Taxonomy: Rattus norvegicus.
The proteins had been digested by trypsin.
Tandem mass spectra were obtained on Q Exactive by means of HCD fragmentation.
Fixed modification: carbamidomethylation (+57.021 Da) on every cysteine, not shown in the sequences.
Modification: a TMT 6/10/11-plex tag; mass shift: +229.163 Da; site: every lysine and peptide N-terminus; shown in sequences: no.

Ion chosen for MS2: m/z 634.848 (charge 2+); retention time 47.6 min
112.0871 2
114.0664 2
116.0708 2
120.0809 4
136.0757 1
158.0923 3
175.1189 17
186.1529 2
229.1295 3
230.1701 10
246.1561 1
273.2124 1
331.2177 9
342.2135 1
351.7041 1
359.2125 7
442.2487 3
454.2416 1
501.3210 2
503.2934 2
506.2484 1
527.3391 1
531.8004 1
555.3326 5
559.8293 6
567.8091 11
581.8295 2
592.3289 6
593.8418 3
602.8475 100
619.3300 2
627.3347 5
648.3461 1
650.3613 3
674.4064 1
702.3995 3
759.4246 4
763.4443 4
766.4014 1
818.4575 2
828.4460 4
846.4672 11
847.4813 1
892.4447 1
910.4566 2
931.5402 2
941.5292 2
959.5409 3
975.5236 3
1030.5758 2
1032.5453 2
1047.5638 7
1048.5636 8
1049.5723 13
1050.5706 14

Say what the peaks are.
175.12: y1 +R | 246.16: y2 +A | 503.29: y5 +GSL | 650.36: y6 +F | 763.44: y7 +L | 359.21: b1 +E | 506.25: b2 +M[+15.9949] | 619.33: b3 +L | 766.40: b4 +F | 910.46: b6 +GS | 158.09: y1-NH3 | 229.13: y2-NH3 | 342.21: y3-NH3 | 442.25: b2-CH4SO | 555.33: b3-CH4SO | 702.40: b4-CH4SO | 759.42: b5-CH4SO | 892.44: b6-H2O | 959.54: b7-CH4SO | 1030.58: b8-CH4SO | 331.22: a1 | 602.85: precursor-CH4SO²⁺ | 112.09: imm R-NH3 | 120.08: imm F | 230.17: intact tag

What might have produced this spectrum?
EM[+15.9949]LFGSLAR
Posterior probability: 99%

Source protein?
Nardilysin (Nrdc, P47245), residues 338 to 346.

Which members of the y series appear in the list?
y1, y2, y5, y6 and y7.

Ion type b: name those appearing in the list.
b1, b2, b3, b4 and b6.

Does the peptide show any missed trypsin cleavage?
The peptide contains none.